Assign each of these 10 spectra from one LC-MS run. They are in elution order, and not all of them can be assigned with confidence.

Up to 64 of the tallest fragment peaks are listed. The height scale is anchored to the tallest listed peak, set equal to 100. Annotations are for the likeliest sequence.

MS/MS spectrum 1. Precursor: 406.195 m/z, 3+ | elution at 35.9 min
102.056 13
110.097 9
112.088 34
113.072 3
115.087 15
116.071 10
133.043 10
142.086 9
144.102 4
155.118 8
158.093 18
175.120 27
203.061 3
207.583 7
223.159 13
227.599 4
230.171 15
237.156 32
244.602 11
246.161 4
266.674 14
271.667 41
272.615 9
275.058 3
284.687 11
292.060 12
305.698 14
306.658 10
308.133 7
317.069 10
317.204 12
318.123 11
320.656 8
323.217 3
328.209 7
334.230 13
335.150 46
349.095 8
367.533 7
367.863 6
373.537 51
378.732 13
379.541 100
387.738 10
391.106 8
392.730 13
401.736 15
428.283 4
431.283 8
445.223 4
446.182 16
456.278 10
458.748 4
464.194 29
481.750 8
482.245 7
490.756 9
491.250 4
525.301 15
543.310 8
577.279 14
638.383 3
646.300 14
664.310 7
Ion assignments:
ion	m/z
y_1	175.12
y_2	335.15
y_3	464.19
y_4	577.28
b_1	317.20
b_2^2+	237.16
b_3^2+	320.66
y_1-NH3	158.09
y_2-NH3	318.12
y_3-H2O	446.18
y_5-H3PO4	646.30
b_2-NH3	456.28
b_3-H3PO4^2+	271.67
b_4-H3PO4^2+	328.21
b_5-H3PO4^2+	392.73
precursor-H3PO4^3+	373.54
imm. E	102.06
imm. R-NH3	112.09
imm. C(cam)	133.04
whole tag	230.17
Interpretation: [TMT6plex]-SRS[Phospho]LEC[Carbamidomethyl]R - 99%

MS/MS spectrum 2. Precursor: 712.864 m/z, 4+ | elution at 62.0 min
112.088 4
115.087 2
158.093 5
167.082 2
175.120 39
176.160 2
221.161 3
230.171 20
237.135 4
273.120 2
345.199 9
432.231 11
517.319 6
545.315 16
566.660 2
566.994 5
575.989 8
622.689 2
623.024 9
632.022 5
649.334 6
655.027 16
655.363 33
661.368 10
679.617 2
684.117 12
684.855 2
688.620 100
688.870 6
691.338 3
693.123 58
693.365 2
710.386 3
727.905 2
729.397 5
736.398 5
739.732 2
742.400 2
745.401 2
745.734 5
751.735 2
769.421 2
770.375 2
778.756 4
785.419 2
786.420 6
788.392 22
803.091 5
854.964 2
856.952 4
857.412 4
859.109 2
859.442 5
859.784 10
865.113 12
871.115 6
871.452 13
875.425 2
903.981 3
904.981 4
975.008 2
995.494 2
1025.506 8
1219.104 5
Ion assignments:
ion	m/z
y_1	175.12
y_6	691.34
y_7	788.39
b_1	345.20
b_2	432.23
b_3	545.32
b_5	729.40
b_6	786.42
b_10^2+	649.33
b_11^2+	684.86
b_12^3+	575.99
b_14^3+	632.02
y_1-NH3	158.09
y_2-NH3	273.12
y_7-H2O	770.38
y_8-H3PO4	857.41
y_10-H3PO4	1025.51
b_12-NH3^2+	854.96
a_3	517.32
imm. R-NH3	112.09
whole tag	230.17
Interpretation: [TMT6plex]-DSLPSGPREEAK[TMT6plex]PAS[Phospho]PSSVQDR - 99%

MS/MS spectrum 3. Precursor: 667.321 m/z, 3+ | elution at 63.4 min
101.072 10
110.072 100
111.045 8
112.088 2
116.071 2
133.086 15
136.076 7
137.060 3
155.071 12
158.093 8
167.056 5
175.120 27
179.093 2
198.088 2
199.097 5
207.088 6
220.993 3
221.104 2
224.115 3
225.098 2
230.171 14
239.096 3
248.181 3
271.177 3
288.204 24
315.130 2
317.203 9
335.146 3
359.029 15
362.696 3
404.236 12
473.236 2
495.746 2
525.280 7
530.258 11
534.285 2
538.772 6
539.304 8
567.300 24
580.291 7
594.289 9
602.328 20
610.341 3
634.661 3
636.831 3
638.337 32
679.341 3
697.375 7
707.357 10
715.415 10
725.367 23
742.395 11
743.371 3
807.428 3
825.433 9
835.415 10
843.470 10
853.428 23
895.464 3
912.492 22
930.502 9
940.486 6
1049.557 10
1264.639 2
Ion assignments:
ion	m/z
y_1	175.12
y_2	288.20
y_5	602.33
y_6	715.42
y_7	843.47
b_1	317.20
b_2	404.24
b_3	567.30
b_4	638.34
b_5	725.37
b_6	853.43
b_7^2+	495.75
y_1-NH3	158.09
y_2-NH3	271.18
y_8-H3PO4	912.49
y_9-H3PO4	1049.56
y_9-H3PO4^2+	525.28
y_11-H3PO4	1264.64
b_5-H2O	707.36
b_6-H2O	835.42
b_8-H3PO4^2+	530.26
b_9-H3PO4^2+	594.29
b_11-H3PO4^2+	679.34
b_12-H3PO4^2+	743.37
a_3	539.30
a_4	610.34
a_5	697.38
a_6	825.43
precursor-H3PO4^3+	634.66
internal-GQE	315.13
imm. Q	101.07
imm. H	110.07
imm. R-NH3	112.09
imm. Y	136.08
whole tag	230.17
Interpretation: [TMT6plex]-SSYASQHS[Phospho]QLGQELR - 99%

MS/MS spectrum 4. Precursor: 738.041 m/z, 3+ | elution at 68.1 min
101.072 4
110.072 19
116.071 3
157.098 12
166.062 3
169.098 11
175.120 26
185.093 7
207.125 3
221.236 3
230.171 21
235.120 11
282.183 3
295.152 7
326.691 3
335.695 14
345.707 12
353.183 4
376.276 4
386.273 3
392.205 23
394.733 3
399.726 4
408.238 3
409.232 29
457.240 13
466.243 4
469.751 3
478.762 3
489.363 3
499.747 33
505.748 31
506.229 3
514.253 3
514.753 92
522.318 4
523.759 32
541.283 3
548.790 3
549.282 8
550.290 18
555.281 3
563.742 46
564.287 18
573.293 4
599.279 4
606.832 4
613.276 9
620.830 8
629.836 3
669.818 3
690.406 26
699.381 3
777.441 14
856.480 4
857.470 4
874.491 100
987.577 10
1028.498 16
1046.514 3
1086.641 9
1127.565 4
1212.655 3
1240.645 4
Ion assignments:
ion	m/z
y_1	175.12
y_3	409.23
y_4	522.32
y_6	690.41
y_6^2+	345.71
y_7	777.44
y_8	874.49
y_9	987.58
y_10	1086.64
b_1	386.27
b_6^2+	506.23
b_7^2+	563.74
b_8^2+	613.28
b_9^2+	669.82
y_2-NH3	295.15
y_3-NH3	392.21
y_8-H2O	856.48
y_8-NH3	857.47
b_4-H3PO4^2+	335.70
b_5-H3PO4^2+	399.73
b_6-H3PO4^2+	457.24
b_7-H3PO4	1028.50
b_7-H3PO4^2+	514.75
b_8-H3PO4	1127.57
b_8-H3PO4^2+	564.29
b_9-H3PO4	1240.65
b_9-H3PO4^2+	620.83
internal-PS-CO	157.10
internal-PA	169.10
internal-PS	185.09
internal-PH-CO	207.13
internal-PH	235.12
internal-PAL	282.18
internal-PSPA	353.18
imm. Q	101.07
imm. H	110.07
whole tag	230.17
Interpretation: [TMT6plex]-RQSS[Phospho]QDDVLPSPALPHR - 60%; alternatively [TMT6plex]-RQS[Phospho]SQDDVLPSPALPHR - 35%
The site of the modification is ambiguous.

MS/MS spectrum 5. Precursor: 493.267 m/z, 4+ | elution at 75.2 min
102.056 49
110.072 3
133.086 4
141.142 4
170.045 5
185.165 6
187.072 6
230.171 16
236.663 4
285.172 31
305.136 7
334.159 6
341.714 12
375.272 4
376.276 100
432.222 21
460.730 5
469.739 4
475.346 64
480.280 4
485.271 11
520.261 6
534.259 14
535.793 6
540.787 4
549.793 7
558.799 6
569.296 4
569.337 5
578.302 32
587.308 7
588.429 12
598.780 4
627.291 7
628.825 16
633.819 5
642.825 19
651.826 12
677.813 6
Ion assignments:
ion	m/z
y_1	376.28
y_2	475.35
y_3	588.43
b_3^2+	334.16
b_6^2+	469.74
b_7^2+	534.26
b_8^2+	598.78
b_9^2+	627.29
b_3-H3PO4	569.34
b_3-H3PO4^2+	285.17
b_4-H3PO4^2+	341.71
b_5-H2O^2+	432.22
b_6-H2O^2+	460.73
b_7-H3PO4^2+	485.27
b_8-H3PO4^2+	549.79
b_9-H3PO4^2+	578.30
b_10-H3PO4^2+	642.83
internal-GE	187.07
imm. E	102.06
whole tag	230.17
Interpretation: [TMT6plex]-RNS[Phospho]LTGEEGELVK[TMT6plex] - 99%

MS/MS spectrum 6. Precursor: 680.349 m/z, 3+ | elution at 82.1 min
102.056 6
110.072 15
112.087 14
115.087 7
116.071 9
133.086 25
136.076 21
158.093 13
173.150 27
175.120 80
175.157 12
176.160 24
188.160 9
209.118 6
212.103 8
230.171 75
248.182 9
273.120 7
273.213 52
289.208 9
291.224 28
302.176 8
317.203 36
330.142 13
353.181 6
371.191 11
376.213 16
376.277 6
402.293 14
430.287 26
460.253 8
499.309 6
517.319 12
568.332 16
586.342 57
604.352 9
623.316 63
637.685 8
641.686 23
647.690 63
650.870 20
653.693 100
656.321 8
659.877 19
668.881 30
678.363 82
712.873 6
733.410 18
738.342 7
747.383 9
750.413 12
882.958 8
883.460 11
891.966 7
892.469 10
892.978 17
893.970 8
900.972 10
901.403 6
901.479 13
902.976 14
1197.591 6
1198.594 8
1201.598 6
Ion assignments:
ion	m/z
y_1	175.12
y_4	460.25
y_5	623.32
y_6	738.34
y_7	901.40
y_9^2+	678.36
b_1	317.20
b_2	430.29
b_3	517.32
y_1-NH3	158.09
y_2-NH3	273.12
y_3-NH3	330.14
y_10-H3PO4^2+	712.87
b_3-H2O	499.31
b_4-H3PO4	586.34
b_8-H3PO4^2+	659.88
a_1	289.21
a_2	402.29
precursor-H3PO4^3+	647.69
internal-PK[TMT6plex]YD	733.41
imm. R-NH3	112.09
imm. Y	136.08
whole tag	230.17
Interpretation: [TMT6plex]-SISS[Phospho]PK[TMT6plex]YDYLGDR - 99%

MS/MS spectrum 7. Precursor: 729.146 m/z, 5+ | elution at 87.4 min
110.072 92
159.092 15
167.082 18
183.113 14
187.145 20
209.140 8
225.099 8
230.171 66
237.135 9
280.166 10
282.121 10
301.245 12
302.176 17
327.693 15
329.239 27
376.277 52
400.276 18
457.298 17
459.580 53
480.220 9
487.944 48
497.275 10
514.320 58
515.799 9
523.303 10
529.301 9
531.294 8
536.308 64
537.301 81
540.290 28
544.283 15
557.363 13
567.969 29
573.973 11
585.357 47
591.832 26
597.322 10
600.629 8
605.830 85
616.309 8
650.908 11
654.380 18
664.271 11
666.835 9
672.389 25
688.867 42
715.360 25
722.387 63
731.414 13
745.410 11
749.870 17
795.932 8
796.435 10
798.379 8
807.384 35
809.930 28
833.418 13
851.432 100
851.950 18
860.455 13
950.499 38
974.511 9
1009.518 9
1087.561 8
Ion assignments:
ion	m/z
y_1	376.28
y_2	536.31
y_3	722.39
y_4	851.43
y_5	950.50
y_6	1087.56
y_6^2+	544.28
y_8^2+	616.31
y_9^2+	666.84
y_10^2+	715.36
b_1	329.24
b_2	400.28
b_3	457.30
b_4	514.32
b_5	585.36
b_6	672.39
b_10^2+	537.30
b_11^2+	605.83
y_4-H2O	833.42
y_11-H3PO4^2+	749.87
y_12-H3PO4^2+	807.38
b_6-H2O	654.38
b_11-NH3^2+	597.32
b_13-H3PO4^2+	688.87
b_14-H3PO4^2+	745.41
b_15-H3PO4^2+	809.93
b_16-H3PO4^2+	860.46
b_18-H3PO4^2+	974.51
a_1	301.25
a_5	557.36
internal-HV-CO	209.14
internal-SH	225.10
internal-HV	237.14
internal-GSH	282.12
internal-PTGSH	480.22
imm. H	110.07
imm. W	159.09
whole tag	230.17
Interpretation: [TMT6plex]-VAGGASASSRHPS[Phospho]IETLDS[Phospho]PTGSHVEWC[Carbamidomethyl]K[TMT6plex] - 95%

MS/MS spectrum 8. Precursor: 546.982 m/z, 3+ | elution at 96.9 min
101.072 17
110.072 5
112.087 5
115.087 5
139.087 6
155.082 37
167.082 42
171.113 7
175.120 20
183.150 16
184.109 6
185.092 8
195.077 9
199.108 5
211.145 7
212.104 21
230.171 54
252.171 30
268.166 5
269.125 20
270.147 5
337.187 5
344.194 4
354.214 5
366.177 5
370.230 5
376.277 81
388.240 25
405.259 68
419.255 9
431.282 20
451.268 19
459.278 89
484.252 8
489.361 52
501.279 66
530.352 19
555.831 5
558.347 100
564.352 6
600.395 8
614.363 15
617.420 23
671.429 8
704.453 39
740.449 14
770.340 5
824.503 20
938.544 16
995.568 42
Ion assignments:
ion	m/z
y_1	376.28
y_2	489.36
y_3	617.42
y_4	704.45
b_2	388.24
b_3	459.28
b_4	558.35
b_5	671.43
y_3-NH3	600.40
b_2-H2O	370.23
b_6-H3PO4	740.45
a_3	431.28
a_4	530.35
internal-PS-H2O	167.08
internal-AV	171.11
internal-PS	185.09
imm. Q	101.07
whole tag	230.17
Interpretation: [TMT6plex]-ASAVIS[Phospho]PSQLK[TMT6plex] - 99%

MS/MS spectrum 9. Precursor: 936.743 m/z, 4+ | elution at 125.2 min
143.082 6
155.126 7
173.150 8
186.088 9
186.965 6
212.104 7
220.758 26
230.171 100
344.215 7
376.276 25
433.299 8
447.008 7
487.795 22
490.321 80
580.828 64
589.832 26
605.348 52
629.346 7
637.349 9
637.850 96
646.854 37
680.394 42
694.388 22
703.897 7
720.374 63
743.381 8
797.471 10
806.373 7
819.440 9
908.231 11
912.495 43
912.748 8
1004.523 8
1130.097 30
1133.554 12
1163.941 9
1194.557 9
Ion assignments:
ion	m/z
y_1	376.28
y_2	433.30
y_3	490.32
y_4	605.35
y_5	720.37
y_6	819.44
y_8	1004.52
y_9	1133.55
y_17^2+	1130.10
b_1	344.22
b_9^2+	743.38
b_5-H3PO4^2+	487.80
b_7-H3PO4^2+	580.83
b_8-H3PO4^2+	637.85
b_9-H3PO4^2+	694.39
internal-GQ	186.09
internal-PN	212.10
internal-PNLK[TMT6plex]D	797.47
whole tag	230.17
Interpretation: [TMT6plex]-NK[TMT6plex]FGS[Phospho]ADNIPNLK[TMT6plex]DSLEEGQVDDGGK[TMT6plex] - 99%

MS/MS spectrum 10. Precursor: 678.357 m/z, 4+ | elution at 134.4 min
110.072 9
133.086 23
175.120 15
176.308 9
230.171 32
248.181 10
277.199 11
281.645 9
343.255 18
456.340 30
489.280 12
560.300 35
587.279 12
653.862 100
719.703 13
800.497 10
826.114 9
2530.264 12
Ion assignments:
ion	m/z
y_1	175.12
y_4	489.28
y_9^2+	560.30
b_1	343.26
b_2	456.34
y_5-NH3	587.28
precursor-H3PO4^4+	653.86
imm. H	110.07
whole tag	230.17
Interpretation: [TMT6plex]-LLPTGPPHREPS[Phospho]PVRYDNLSR - 80%; alternatively [TMT6plex]-LLPT[Phospho]GPPHREPSPVRYDNLSR - 10%
The site of the modification is ambiguous.

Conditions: The sample derives from Mus musculus. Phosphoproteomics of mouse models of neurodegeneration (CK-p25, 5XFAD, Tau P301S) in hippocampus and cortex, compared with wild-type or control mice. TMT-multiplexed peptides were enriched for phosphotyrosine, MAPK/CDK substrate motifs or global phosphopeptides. Sample conditions: method: TMT labelled, phosphopeptide enrichment, LC-MS/MS. Digest: trypsin. Fragmentation used: HCD.